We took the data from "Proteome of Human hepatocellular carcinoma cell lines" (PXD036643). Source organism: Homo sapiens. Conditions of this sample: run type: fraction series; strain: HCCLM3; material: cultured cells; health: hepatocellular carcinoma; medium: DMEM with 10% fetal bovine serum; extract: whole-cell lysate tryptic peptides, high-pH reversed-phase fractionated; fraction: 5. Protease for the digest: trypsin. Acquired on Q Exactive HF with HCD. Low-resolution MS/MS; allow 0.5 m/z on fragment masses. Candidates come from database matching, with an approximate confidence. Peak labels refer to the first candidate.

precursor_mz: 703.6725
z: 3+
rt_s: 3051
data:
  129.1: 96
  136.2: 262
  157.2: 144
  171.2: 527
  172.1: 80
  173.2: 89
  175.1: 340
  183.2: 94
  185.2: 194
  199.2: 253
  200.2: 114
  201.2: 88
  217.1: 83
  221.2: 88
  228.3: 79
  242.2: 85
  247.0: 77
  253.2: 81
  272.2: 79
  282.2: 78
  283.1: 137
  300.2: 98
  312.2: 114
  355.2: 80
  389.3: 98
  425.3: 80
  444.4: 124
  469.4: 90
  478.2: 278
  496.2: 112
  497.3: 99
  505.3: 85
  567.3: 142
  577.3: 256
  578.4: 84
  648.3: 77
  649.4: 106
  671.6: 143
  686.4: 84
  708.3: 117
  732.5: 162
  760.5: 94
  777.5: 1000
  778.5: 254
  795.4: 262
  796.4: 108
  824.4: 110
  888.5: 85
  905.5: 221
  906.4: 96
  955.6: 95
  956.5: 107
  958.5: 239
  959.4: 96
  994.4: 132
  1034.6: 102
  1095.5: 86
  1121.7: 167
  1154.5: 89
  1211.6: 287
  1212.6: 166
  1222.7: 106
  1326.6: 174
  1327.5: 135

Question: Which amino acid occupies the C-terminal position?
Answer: Arginine [R].

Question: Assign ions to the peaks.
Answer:
- y(1) +R, 175.1
- y(4) +STD, 478.2
- y(5) +V, 577.3
- y(6) +M, 708.3
- y(7) +S, 795.4
- y(8) +Y, 958.5
- y(10) +PV, 1154.5
- y(11) +G, 1211.6
- y(12) +D, 1326.6
- y(13)++ +H, 732.5
- y(16)++ +FQA, 905.5
- b(2) +VV, 199.2
- b(3) +T, 300.2
- b(3)-H2O, 282.2
- b(9)-H2O++, 469.4
- b(11)-H2O++, 567.3
- a(2), 171.2
- Y immonium, 136.2
- y(5) 13C, 578.4
- y(7) 13C, 796.4
- y(8) 13C, 959.4
- y(11) 13C, 1212.6
- y(12) 13C, 1327.5

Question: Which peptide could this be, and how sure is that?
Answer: VVTFQAHDGPVYSMVSTDR
Certainty: 0.99
Lower-ranked matches: none close

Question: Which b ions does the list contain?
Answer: b2 and b3.

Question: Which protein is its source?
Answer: THO complex subunit 6 (THOC6, Q86W42), residues 69 to 87.